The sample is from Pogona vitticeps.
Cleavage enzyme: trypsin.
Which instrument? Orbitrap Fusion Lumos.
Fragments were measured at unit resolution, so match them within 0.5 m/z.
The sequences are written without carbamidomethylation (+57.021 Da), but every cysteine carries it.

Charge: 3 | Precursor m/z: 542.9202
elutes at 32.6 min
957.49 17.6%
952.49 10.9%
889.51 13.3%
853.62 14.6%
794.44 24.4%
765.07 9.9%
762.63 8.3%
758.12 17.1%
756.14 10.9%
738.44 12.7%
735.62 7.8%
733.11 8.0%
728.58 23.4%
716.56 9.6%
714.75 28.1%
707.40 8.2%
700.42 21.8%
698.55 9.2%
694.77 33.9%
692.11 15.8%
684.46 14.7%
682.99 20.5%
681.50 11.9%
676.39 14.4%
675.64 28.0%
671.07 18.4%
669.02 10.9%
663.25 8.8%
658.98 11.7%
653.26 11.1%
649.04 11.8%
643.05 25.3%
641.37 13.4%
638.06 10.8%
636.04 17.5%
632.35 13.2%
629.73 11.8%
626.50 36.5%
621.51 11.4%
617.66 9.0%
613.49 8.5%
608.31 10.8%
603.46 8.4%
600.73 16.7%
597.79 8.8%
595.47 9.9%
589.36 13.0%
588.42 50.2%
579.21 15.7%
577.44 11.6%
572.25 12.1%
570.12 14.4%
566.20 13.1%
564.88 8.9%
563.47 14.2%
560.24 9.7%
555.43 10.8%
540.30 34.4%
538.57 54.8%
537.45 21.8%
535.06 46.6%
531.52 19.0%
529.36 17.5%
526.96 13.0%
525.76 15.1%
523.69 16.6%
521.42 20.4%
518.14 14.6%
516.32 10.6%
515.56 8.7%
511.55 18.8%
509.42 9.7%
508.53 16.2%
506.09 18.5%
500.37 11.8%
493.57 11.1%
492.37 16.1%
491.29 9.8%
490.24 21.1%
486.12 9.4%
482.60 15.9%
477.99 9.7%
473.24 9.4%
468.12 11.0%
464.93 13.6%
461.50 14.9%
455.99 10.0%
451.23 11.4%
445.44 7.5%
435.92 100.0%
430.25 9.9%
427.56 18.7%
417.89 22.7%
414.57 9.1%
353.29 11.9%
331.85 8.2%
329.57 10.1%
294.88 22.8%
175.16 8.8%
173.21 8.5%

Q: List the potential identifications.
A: DGSNQHVDVSPTSQR
Posterior probability: 0.99

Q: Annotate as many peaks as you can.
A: 175.16 y1, 445.44 y8++, 563.47 y10++, 588.42 y5, 589.36 y5 isotope, 684.46 y12++, 738.44 b7, 889.51 y8, 952.49 b9